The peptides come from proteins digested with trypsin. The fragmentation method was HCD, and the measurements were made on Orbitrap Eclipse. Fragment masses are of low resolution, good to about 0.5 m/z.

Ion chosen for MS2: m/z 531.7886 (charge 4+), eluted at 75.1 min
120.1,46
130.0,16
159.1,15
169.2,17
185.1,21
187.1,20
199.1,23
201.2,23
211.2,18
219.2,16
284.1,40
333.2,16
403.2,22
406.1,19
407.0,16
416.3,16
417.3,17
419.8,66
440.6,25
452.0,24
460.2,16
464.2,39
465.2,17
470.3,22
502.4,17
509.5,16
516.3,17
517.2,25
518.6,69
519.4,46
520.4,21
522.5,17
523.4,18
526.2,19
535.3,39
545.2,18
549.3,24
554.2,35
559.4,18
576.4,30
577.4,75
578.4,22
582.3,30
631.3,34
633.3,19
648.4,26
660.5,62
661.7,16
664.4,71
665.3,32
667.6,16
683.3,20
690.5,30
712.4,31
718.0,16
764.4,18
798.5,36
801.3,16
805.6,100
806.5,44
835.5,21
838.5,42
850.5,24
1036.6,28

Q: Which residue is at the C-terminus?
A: Arginine, i.e. R.

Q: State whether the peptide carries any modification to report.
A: No modification to report.

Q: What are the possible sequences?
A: PRPIILDPADPTGNLGHNAR
Match confidence: firm, 99%

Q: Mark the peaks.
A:
ion	m/z
b3-H2O	333.2
b7++	403.2
y8++	419.8
b8++	452.0
b4	464.2
b4 M+1	465.2
y9++	470.3
y10++	518.6
b10++	545.2
y5	554.2
b5-H2O	559.4
y11++	576.4
b5	577.4
b5 M+1	578.4
y13++	660.5
b6	690.5
y14++	718.0
y7-NH3	764.4
b7	805.6
b7 M+1	806.5
y8	838.5
y10	1036.6

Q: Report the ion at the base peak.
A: m/z 805.6 is labelled b7, which refers to the first 7 residues (PRPIILD), charge 1+.

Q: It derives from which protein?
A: 2'-5'-oligoadenylate synthase 3 (OAS3, Q9Y6K5), residues 1034 to 1053.

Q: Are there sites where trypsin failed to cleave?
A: No missed sites.

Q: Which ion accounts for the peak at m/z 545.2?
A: The peak at m/z 545.2 belongs to b10++, i.e. the first 10 residues (PRPIILDPAD), charge 2+.